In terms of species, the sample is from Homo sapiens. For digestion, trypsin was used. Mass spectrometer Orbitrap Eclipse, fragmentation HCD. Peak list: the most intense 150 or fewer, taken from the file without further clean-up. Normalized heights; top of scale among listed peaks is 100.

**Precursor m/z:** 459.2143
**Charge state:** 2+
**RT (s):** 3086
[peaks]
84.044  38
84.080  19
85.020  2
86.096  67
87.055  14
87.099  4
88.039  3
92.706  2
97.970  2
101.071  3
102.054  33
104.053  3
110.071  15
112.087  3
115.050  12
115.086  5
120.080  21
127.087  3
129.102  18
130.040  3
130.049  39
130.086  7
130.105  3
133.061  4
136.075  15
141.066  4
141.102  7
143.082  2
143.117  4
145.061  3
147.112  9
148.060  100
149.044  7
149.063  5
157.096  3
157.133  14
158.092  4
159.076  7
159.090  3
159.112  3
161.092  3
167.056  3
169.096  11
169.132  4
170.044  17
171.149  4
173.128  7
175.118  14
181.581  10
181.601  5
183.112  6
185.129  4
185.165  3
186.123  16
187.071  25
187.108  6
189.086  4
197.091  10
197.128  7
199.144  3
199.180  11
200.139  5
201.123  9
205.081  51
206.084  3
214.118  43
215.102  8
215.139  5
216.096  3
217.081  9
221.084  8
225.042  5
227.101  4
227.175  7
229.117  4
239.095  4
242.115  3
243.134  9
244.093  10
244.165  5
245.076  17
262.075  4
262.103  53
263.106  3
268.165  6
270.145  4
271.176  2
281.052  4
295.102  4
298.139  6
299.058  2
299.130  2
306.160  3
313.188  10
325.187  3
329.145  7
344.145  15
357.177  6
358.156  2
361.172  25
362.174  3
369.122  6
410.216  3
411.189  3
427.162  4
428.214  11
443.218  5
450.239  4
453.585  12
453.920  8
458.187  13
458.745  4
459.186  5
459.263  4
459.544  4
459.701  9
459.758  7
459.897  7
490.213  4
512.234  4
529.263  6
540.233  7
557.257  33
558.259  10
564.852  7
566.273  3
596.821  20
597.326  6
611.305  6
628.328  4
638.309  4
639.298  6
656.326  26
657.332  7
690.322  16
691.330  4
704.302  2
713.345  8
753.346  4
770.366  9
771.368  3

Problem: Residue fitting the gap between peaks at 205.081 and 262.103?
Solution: For a gap of 57.022, the match is glycine (G), with residue mass 57.021.

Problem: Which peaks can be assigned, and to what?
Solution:
y1+: 148.06
y3+: 262.10
y2+: 205.08
b2+: 214.12
y1-H2O+: 130.05
immonium E-H2O: 84.04
b5+: 557.26
immonium E: 102.05
b6+: 656.33
y2-H2O+: 187.07
y4+: 361.17
internal-VG-CO: 129.10
internal-DE: 245.08
a2+: 186.12
internal-VDE: 344.15
immonium N: 87.06
internal-NVDE: 458.19
internal-GG: 115.05
b4+: 428.21
b3+: 313.19
y3-H2O+: 244.09
b5+ iso1: 558.26
b2-NH3+: 197.09
internal-DE-CO: 217.08
internal-EV-CO: 201.12
b8+: 770.37
b7+: 713.35
internal-VD: 215.10
b6+ iso1: 657.33
internal-NVD: 329.15
b5-NH3+: 540.23
b6-NH3+: 639.30
internal-VD-CO: 187.11
a5+: 529.26
y1+ iso1: 149.06
internal-NVDE iso1: 459.19
a6+: 628.33
y5+: 490.21
internal-EV: 229.12
b8-NH3+: 753.35
b6-H2O+: 638.31
immonium D: 88.04
y3+ iso1: 263.11
b8+ iso1: 771.37
internal-VG: 157.10
y2+ iso1: 206.08
b4-NH3+: 411.19
y4+ iso1: 362.17
y7+: 704.30

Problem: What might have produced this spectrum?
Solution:
1. VNVDEVGGE (near certain)

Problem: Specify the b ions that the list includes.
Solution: b2, b3, b4, b5, b6, b7 and b8.

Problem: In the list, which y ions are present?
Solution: y1, y2, y3, y4, y5 and y7.